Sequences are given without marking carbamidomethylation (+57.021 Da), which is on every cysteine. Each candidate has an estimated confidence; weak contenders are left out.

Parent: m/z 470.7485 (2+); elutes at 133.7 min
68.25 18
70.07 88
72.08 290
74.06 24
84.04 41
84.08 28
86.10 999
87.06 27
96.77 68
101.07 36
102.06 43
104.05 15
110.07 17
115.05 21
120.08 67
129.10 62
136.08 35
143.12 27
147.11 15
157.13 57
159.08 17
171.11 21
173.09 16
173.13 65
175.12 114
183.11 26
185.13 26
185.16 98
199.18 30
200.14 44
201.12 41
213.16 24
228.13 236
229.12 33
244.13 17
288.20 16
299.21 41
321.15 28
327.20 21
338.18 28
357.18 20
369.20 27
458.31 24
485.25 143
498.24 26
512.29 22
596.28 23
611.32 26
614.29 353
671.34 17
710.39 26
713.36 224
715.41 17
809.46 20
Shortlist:
1) GGLVEFYR (almost certain, 99%)
PTMs: none | Chemical formula: C44H65N11O12 | Share of listed intensity explained: 78% | Backbone bonds with an ion: 6 of 7 | Peptide ends: one end was not made by the enzyme
Matched peaks:
68.25 18 unassigned
70.07 88 unassigned
72.08 290 imm(V)
74.06 24 unassigned
84.04 41 imm(E-H2O)
84.08 28 unassigned
86.10 999 imm(L/I)
87.06 27 a2
96.77 68 unassigned
101.07 36 unassigned
102.06 43 imm(E)
104.05 15 unassigned
110.07 17 unassigned
115.05 21 b2
120.08 67 imm(F)
129.10 62 unassigned
136.08 35 imm(Y)
143.12 27 internal GL-CO
147.11 15 unassigned
157.13 57 unassigned
159.08 17 unassigned
171.11 21 internal GL
173.09 16 unassigned
173.13 65 unassigned
175.12 114 y1
183.11 26 unassigned
185.13 26 unassigned
185.16 98 internal LV-CO
199.18 30 unassigned
200.14 44 a3
201.12 41 internal VE-CO
213.16 24 internal LV
228.13 236 b3
229.12 33 internal VE
244.13 17 unassigned
288.20 16 unassigned
299.21 41 a4
321.15 28 y2-NH3
327.20 21 b4
338.18 28 y2
357.18 20 y5 2+
369.20 27 unassigned
458.31 24 unassigned
485.25 143 y3
498.24 26 unassigned
512.29 22 unassigned
596.28 23 y4-H2O
611.32 26 unassigned
614.29 353 y4
671.34 17 unassigned
710.39 26 unassigned
713.36 224 y5
715.41 17 unassigned
809.46 20 unassigned

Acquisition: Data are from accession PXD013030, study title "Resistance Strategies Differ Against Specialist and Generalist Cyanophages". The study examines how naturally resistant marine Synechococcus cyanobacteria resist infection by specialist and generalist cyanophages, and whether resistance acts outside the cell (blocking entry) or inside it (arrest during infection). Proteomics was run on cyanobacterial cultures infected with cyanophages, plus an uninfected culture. The digest was prepared with trypsin. Recorded with HCD fragmentation (instrument: Q Exactive).